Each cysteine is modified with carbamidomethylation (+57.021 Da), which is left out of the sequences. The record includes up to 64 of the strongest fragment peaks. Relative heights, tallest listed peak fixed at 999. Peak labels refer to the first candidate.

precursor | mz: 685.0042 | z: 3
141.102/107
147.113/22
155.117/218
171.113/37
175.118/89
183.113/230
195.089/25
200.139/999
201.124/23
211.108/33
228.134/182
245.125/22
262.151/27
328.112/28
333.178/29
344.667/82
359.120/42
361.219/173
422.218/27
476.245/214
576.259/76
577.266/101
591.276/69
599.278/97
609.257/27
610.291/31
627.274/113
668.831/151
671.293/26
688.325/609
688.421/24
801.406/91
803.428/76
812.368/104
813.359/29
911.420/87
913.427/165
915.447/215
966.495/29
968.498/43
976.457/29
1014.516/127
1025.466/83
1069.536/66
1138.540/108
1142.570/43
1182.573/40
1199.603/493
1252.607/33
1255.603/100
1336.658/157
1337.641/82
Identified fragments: y1 (175.12), internal IS-18 (183.11), internal HG (195.09), a2 (200.14), internal IS (201.12), b2-17 (211.11), b2 (228.13), y2-17 (245.13), y2 (262.15), internal PDD (328.11), y6^2+ (344.67), y3 (361.22), y4 (476.25), y5 (591.28), y12^2+ (668.83), y6-17 (671.29), y6 (688.33), y7 (801.41), b9 (911.42), y17^2+ (913.43), y8 (915.45), y9 (1014.52), b11 (1138.54), y10 (1142.57), y11-17 (1182.57), y11 (1199.60), b12 (1252.61), y12 (1336.66)
Best match: NISDSSLHGQVNLPDDVSR [99%]
Modifications: none | Calculated monoisotopic mass: 2051.9872 Da | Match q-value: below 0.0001 | Protein match: Amidase (IGS65_002230, A0AAX1K3M6) | Residues: 124-142 | Species: Streptococcus mutans | Observed mass: 2051.991 Da | Stretches of unproven order: N1-I2, S3-L7

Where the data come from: Taxon: Streptococcus mutans serotype C. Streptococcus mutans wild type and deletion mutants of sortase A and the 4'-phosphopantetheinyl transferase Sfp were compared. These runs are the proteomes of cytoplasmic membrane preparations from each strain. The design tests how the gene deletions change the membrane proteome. Sample details: material: cytoplasmic membrane; medium: Terleckyj defined medium; genotype: srtA deletion. The peptides result from digestion with trypsin. Which instrument? Q Exactive HF.